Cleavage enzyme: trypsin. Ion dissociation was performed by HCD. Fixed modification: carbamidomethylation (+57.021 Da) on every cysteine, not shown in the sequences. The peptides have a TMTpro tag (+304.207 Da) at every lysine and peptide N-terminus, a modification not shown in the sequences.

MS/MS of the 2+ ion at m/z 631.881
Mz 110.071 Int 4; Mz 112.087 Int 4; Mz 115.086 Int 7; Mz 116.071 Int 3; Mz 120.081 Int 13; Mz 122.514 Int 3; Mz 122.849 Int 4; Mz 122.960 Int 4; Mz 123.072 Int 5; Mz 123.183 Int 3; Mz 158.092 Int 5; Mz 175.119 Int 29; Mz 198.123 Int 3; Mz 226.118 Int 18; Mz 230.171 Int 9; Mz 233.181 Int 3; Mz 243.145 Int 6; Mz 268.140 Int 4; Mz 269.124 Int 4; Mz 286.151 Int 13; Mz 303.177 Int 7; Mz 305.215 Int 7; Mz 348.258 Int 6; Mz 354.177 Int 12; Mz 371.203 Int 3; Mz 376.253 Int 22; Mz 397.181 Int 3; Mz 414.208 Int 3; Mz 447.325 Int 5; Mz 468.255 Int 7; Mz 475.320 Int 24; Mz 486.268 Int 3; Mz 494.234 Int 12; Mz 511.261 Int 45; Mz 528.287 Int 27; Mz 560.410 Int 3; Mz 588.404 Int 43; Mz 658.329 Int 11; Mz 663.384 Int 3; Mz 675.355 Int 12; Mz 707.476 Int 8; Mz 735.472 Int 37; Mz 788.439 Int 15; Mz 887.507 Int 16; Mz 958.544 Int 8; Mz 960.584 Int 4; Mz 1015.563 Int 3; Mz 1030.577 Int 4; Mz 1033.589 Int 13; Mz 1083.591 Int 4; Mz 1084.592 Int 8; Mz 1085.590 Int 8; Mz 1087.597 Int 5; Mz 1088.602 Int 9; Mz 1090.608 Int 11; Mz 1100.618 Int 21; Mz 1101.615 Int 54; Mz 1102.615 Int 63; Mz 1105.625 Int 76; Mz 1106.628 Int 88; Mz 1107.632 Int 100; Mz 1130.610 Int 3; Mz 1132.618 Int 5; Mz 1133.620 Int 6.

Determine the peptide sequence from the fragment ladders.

Since the precursor at m/z 631.881 has charge 2+, its neutral mass is 1261.747 Da.

For the y series, read from the C-terminus and start from water plus a proton (19.018):
y1 175.119: +156.101 = R
y2 303.177: +128.058 = Q
y4 528.287: +225.110 = a gap consistent with P + Q
y5 675.355: +147.068 = F
y6 788.439: +113.084 = L/I
y7 887.507: +99.068 = V
Spacing between the final y ion and MH+: 375.25 = A with the terminal +304.21

b ladder from the N-terminus, baseline proton = 1.007:
b1 376.253: +375.246 = A with the terminal +304.21
b2 475.320: +99.067 = V
b3 588.404: +113.084 = L/I
b4 735.472: +147.068 = F
b6 960.584: +225.112 = a gap consistent with P + Q
From: last b ion; to: whole peptide (MH+ - H2O); difference: 284.16 = a gap consistent with Q + R

What the steps support is AVLF[gap 225.112]QR; they leave the rest open. I and L are not distinguished.

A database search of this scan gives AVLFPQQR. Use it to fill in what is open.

225.112 = PQ (calculated 225.111)
Whole peptide: calculated 1261.747 Da, measured 1261.747.

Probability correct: 99%
Labelled peaks:
112.087	imm(R-NH3)
120.081	imm(F)
158.092	y1-NH3
175.119	y1
286.151	y2-NH3
303.177	y2
305.215	tag ion
348.258	a1
354.177	PQQ internal
376.253	b1
414.208	y3-NH3
447.325	a2
475.320	b2
486.268	LFPQ internal
511.261	y4-NH3
528.287	y4
560.410	a3
588.404	b3
658.329	y5-NH3
675.355	y5
707.476	a4
735.472	b4
788.439	y6
887.507	y7
960.584	b6